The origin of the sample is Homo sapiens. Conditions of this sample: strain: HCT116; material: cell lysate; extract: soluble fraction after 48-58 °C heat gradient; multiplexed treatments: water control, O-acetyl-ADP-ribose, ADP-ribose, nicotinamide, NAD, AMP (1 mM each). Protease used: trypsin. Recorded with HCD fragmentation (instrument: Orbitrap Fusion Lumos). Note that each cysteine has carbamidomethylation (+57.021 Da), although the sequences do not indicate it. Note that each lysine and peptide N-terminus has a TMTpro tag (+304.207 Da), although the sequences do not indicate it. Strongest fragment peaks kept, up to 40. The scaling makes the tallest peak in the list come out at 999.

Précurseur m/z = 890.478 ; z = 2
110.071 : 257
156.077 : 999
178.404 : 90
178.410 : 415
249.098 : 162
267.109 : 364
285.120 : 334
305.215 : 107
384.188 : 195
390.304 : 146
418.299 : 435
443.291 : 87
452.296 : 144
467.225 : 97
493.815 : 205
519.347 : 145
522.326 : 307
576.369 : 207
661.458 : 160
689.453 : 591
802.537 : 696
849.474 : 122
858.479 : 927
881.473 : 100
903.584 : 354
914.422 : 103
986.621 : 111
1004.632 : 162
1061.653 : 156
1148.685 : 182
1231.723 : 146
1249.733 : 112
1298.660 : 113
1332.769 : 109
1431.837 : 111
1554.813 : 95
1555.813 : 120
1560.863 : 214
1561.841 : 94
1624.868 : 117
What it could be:
* ITGIITTGSTM[+15.9949]VEH	99%
Molecular formula: C70[13C]7H131N17[15N]2O26S | Theoretical neutral mass: 1778.9409 Da | Share of listed intensity explained: 79% | Bonds covered: 13 of 13 | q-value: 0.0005 | Protein's organism: Homo sapiens | Observed mass: 1778.941 Da | Residues whose order the peaks leave open: none
Ions assigned: [(110.071, "imm(H)"), (156.077, "y1"), (267.109, "y2-H2O"), (285.120, "y2"), (305.215, "intact tag"), (384.188, "y3"), (390.304, "a1"), (418.299, "b1"), (467.225, "y4-CH4SO"), (519.347, "b2"), (576.369, "b3"), (661.458, "a4"), (689.453, "b4"), (802.537, "b5"), (858.479, "p-CH4SO++"), (881.473, "p-H2O++"), (903.584, "b6"), (914.422, "y9-CH4SO"), (986.621, "b7-H2O"), (1004.632, "b7"), (1061.653, "b8"), (1148.685, "b9"), (1231.723, "b10-H2O"), (1249.733, "b10"), (1298.660, "y13-CH4SO"), (1332.769, "b11-CH4SO"), (1431.837, "b12-CH4SO"), (1624.868, "b13")]